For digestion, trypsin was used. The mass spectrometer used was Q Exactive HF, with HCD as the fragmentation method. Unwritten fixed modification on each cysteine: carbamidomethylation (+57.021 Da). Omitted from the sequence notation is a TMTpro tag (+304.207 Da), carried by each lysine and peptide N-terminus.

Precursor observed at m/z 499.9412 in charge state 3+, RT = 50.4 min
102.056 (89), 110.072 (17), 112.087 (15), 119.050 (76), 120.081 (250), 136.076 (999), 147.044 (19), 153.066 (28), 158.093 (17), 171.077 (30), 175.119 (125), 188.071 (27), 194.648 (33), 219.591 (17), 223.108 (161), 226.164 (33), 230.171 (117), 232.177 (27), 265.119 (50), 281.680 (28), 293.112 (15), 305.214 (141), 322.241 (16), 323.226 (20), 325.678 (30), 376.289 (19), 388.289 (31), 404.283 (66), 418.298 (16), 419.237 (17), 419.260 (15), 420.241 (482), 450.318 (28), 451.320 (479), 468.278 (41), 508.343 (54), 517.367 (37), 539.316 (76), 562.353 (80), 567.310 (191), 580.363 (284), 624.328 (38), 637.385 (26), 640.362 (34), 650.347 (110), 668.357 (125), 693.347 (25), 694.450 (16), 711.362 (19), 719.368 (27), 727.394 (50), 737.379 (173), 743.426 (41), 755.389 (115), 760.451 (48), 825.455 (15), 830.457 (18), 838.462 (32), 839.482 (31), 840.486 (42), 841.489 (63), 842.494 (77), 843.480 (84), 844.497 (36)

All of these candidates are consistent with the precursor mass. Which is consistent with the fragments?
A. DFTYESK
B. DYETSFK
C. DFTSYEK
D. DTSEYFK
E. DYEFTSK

C, i.e. DFTSYEK. Totals of matched b and y ions: 6 for A, 3 for B, 9 for C, 3 for D and 3 for E.

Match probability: 99%
Fragment ions: 102.056 [imm E] | 120.081 [imm F] | 136.076 [imm Y] | 226.164 [y1^2+] | 265.119 [internal YE-CO] | 281.680 [y2-H2O^2+] | 293.112 [internal YE] | 305.214 [cleaved tag] | 420.241 [b1] | 451.320 [y1] | 539.316 [a2] | 562.353 [y2-H2O] | 567.310 [b2] | 580.363 [y2] | 640.362 [a3] | 650.347 [b3-H2O] | 668.357 [b3] | 727.394 [a4] | 737.379 [b4-H2O] | 743.426 [y3] | 755.389 [b4] | 830.457 [y4]